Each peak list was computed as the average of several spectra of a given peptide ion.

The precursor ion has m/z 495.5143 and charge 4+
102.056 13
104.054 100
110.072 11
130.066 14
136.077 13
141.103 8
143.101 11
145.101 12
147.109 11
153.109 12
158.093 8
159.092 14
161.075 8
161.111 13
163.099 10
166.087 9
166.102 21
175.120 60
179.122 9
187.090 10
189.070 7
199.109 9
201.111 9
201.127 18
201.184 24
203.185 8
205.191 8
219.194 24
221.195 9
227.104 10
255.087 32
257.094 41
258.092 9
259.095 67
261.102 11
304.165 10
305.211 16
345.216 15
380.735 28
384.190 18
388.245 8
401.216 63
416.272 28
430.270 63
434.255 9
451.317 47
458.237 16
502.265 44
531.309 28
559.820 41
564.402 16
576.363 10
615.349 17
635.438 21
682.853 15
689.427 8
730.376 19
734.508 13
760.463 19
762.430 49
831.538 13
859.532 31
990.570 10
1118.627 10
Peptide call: [iTRAQ8plex]-RVEAVMAGMDITPER (99%)
Bond coverage: 12 of 14
Protein: Putative ABC transporter arginine-binding protein 2 (artI, P30859)
Order taken from the database: R1-E3
Fragment ions: 102.056 is immonium E, 104.054 is immonium M, 158.093 is y1-NH3, 161.075 is int(GM-CO), 175.120 is y1, 189.070 is int(GM), 199.109 is int(TP), 201.111 is y3 2+, 227.104 is int(PE), 304.165 is y2, 305.211 is intact tag, 345.216 is b3 2+, 380.735 is b4 2+, 384.190 is y3-NH3, 401.216 is y3, 430.270 is b5 2+, 502.265 is y4, 531.309 is b7 2+, 559.820 is b8 2+, 615.349 is y5, 682.853 is b10 2+, 689.427 is b3, 730.376 is y6, 760.463 is b4, 831.538 is a5, 859.532 is b5, 990.570 is b6, 1118.627 is b8

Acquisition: Species: Escherichia coli. The experiment used HCD for fragmentation.